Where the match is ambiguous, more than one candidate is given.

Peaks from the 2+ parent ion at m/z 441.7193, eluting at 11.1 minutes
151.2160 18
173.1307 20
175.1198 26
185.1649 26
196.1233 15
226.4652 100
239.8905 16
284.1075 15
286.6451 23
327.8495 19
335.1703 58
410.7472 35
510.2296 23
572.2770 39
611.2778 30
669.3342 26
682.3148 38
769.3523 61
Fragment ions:
| m/z | ion |
|---|---|
| 769.35 | y(7)+ |
| 682.31 | y(6)+ |
| 611.28 | y(5)+ |
| 175.12 | y(1)+ |
| 510.23 | y(4)+ |
| 173.13 | a(2)+ |
Possible peptides:
1. ISATGYDR (confidence 0.99)
Modifications: none
Calculated mass: 881.4243 Da
Bonds covered: 5 of 7
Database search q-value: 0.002
Neutral mass: 881.424 Da

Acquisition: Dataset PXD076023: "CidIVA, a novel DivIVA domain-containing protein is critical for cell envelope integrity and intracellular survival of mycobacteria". Sample details: organism: Mycobacterium smegmatis; material: cell lysate immunoprecipitate; treatment: anti-FLAG pull-down; time: 12 h growth. Digestion enzyme: trypsin. The instrument in this experiment was orbitrap; ions were fragmented by HCD.